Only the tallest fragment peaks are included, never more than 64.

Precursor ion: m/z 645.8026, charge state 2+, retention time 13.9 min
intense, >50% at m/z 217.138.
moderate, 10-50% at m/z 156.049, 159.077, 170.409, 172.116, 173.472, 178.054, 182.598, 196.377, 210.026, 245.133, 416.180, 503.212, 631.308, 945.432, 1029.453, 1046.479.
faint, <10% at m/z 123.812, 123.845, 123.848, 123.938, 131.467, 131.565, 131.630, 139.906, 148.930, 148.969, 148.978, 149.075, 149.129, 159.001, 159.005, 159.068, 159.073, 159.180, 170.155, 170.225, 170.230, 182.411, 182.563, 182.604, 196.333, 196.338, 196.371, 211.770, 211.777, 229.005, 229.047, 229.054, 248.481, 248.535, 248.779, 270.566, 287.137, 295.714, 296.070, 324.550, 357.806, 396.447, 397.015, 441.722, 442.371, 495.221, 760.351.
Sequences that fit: {"MITGQEKPDNGT": "85%"}
Modified residues: none; Formula: C52H87N15O21S; Precursor mass error: -1.2 ppm; Bond coverage: 5 of 11; From protein: Energy-dependent translational throttle protein EttA (oleB, Q1Q5R4); Protein positions: 373-384; Taxon: Kuenenia stuttgartiensis; Termini: one end was not made by the enzyme
Labelled peaks:
a2: 217.138
y10: 1046.479
b2: 245.133
y5: 503.212
y9: 945.432
internal-TGQE: 416.180
y2-H2O: 159.077
y6: 631.308
y10-NH3: 1029.453
internal-TGQ: 287.137
y7: 760.351

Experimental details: The sample originates from Candidatus Kuenenia stuttgartensis. Conditions of this sample: run type: fraction series; strain: CSTR1; material: cell extract; extract: size exclusion fraction F17 (0.5 mL); fraction: F17. The sample was digested using trypsin. Run on Orbitrap Fusion, fragmented with HCD.